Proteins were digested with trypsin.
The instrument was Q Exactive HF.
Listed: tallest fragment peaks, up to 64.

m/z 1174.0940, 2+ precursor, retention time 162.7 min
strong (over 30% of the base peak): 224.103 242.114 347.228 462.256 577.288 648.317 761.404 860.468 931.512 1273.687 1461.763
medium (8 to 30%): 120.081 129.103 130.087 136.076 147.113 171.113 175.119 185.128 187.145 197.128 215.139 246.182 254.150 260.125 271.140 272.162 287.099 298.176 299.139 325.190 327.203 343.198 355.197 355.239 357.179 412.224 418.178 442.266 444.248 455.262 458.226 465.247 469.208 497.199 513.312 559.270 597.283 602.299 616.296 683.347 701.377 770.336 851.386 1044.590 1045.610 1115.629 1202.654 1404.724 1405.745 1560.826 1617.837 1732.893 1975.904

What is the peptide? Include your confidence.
{"GTTLGADNGVGMASALAVLADDTVK": 0.99}

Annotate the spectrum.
{"761.404": "y7", "242.114": "b3-H2O", "648.317": "y6", "931.512": "y9", "1461.763": "y15", "462.256": "y4", "860.468": "y8", "577.288": "y5", "347.228": "y3", "1273.687": "y13", "1202.654": "y12", "187.145": "int TL-CO", "1044.590": "y10", "147.113": "y1", "343.198": "int TLGA", "215.139": "int TL", "246.182": "y2", "357.179": "int LGAD", "355.197": "b4-H2O", "1617.837": "y17", "129.103": "y1-H2O", "197.128": "int TL-H2O", "770.336": "b9-NH3", "1115.629": "y11", "272.162": "int TLG", "254.150": "int TLG-H2O", "130.087": "y1-NH3", "185.128": "int AL", "287.099": "int DNG", "1404.724": "y14", "559.270": "y5-H2O", "260.125": "b3", "412.224": "b5-H2O", "616.296": "b7", "171.113": "int LG", "444.248": "y4-H2O", "271.140": "int NGV", "1560.826": "y16"}

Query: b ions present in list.
b3 and b7.

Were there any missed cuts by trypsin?
No, none.

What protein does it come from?
Cytosol non-specific dipeptidase (pepD, B4EUU6, Proteus mirabilis), residues 109 to 133.